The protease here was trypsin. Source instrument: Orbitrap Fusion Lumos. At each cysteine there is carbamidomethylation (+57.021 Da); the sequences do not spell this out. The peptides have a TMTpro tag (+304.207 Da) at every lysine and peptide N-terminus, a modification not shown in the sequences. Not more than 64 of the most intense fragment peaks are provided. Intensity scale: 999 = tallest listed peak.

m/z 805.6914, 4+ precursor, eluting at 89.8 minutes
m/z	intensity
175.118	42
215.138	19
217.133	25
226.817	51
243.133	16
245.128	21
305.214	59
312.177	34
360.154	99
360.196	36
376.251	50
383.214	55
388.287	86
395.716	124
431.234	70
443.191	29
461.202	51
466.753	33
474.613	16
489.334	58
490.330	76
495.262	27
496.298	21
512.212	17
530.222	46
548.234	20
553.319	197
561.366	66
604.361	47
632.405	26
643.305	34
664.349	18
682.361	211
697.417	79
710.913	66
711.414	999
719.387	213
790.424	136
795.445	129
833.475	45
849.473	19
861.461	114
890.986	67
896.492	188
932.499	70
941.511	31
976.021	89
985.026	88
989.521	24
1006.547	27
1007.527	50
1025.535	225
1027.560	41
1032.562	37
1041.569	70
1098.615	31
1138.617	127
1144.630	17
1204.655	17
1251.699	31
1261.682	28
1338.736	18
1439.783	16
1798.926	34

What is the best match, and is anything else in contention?
AIDDAAAGKPFDTSLLETLEGLAHR (prob. 0.99)

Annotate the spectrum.
m/z 175.118: y1
m/z 215.138: int(TL)
m/z 217.133: int(PF-CO)
m/z 243.133: int(LE)
m/z 245.128: int(PF)
m/z 305.214: tag ion
m/z 312.177: y2
m/z 360.154: int(PFD)
m/z 376.251: b1
m/z 383.214: y3
m/z 461.202: int(PFDT)
m/z 489.334: b2
m/z 490.330: int(GK)
m/z 496.298: y4
m/z 548.234: int(PFDTS)
m/z 553.319: y5
m/z 561.366: int(AGK)
m/z 604.361: b3
m/z 632.405: int(AAGK)
m/z 664.349: y6-H2O
m/z 682.361: y6
m/z 711.414: b9 2+
m/z 719.387: b4
m/z 790.424: b5
m/z 795.445: y7
m/z 833.475: b11 2+
m/z 861.461: b6
m/z 890.986: b12 2+
m/z 896.492: y8
m/z 932.499: b7
m/z 941.511: b13 2+
m/z 976.021: b14-H2O 2+
m/z 985.026: b14 2+
m/z 989.521: b8
m/z 1007.527: y9-H2O
m/z 1025.535: y9
m/z 1032.562: b15-H2O 2+
m/z 1041.569: b15 2+
m/z 1138.617: y10
m/z 1144.630: y18 2+
m/z 1251.699: y11
m/z 1338.736: y12
m/z 1439.783: y13
m/z 1798.926: y16

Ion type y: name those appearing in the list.
y1, y2, y3, y4, y5, y6, y7, y8, y9, y10, y11, y12, y13, y16 and y18.